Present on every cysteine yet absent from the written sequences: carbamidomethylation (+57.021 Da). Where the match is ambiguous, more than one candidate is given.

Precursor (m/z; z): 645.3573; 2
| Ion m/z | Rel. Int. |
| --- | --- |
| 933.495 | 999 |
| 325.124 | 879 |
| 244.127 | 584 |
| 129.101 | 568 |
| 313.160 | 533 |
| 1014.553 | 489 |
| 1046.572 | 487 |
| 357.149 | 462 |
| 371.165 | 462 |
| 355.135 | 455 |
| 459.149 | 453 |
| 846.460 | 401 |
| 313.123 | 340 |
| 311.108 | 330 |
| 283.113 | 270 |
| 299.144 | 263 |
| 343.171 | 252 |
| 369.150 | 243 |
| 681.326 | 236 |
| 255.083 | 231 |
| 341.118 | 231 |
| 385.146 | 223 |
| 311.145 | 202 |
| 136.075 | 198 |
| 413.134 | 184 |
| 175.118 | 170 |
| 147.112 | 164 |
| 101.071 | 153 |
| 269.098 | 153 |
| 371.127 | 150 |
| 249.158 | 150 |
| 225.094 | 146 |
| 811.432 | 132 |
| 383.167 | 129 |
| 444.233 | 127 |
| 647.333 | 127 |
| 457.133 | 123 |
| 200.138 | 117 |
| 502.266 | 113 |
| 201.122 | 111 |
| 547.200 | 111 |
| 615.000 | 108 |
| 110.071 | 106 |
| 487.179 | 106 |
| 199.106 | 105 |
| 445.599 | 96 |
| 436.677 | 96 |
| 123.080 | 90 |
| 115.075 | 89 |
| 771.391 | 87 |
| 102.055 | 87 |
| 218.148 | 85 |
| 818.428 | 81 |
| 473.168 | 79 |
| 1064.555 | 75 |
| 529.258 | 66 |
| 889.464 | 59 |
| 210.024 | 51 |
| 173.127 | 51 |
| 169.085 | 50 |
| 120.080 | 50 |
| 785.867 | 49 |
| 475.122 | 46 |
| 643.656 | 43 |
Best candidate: SGVISGGASDLKAK, probability 0.90
Modified residues: none | Share of listed intensity explained: 25% | Backbone bonds with an ion: 5 of 13 | Observed mass: 1288.700 Da
Fragment matches:
ion	m/z
y10	933.495
b3	244.127
y1-H2O	129.101
y11	1046.572
y9	846.460
y1	147.112
y2-H2O	200.138
y2-NH3	201.122
y2	218.148

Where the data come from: The study covers Homo sapiens and Mus musculus. Sample details: method: HCD, Orbitrap MS/MS peak list (MaxQuant). Cleaved with trypsin. The peak lists were processed by MaxQuant, which moves fragments of known charge to their 1+ m/z.